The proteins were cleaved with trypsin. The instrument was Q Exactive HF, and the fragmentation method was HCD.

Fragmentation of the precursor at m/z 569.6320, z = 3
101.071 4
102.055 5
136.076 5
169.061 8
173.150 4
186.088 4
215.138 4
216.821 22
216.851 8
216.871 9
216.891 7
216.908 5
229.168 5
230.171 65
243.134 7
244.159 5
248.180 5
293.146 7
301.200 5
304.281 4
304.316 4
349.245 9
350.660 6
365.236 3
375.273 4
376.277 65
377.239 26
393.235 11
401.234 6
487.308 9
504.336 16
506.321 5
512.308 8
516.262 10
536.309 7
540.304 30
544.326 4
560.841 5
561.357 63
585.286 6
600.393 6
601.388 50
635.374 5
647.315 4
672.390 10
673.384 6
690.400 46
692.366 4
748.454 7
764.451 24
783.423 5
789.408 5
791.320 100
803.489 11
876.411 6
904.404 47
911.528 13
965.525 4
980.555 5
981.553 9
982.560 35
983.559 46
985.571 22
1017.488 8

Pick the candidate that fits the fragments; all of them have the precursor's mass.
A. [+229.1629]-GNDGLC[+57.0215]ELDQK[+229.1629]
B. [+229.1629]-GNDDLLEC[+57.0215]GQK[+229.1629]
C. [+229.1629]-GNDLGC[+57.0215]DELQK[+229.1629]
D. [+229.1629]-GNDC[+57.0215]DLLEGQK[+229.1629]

[+229.1629]-GNDC[+57.0215]DLLEGQK[+229.1629], labeled D.

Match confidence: high, 99%
Ion assignments:
| m/z | ion |
|---|---|
| 101.07 | imm(Q) |
| 102.06 | imm(E) |
| 186.09 | internal GQ |
| 215.14 | internal LE-CO |
| 230.17 | cleaved tag |
| 243.13 | internal LE |
| 244.16 | y2-NH3 2+ |
| 376.28 | y1 |
| 401.23 | b2 |
| 487.31 | y2-NH3 |
| 504.34 | y2 |
| 516.26 | b3 |
| 544.33 | y3-NH3 |
| 561.36 | y3 |
| 672.39 | y4-H2O |
| 690.40 | y4 |
| 791.32 | b5 |
| 803.49 | y5 |
| 876.41 | a6 |
| 904.40 | b6 |
| 1017.49 | b7 |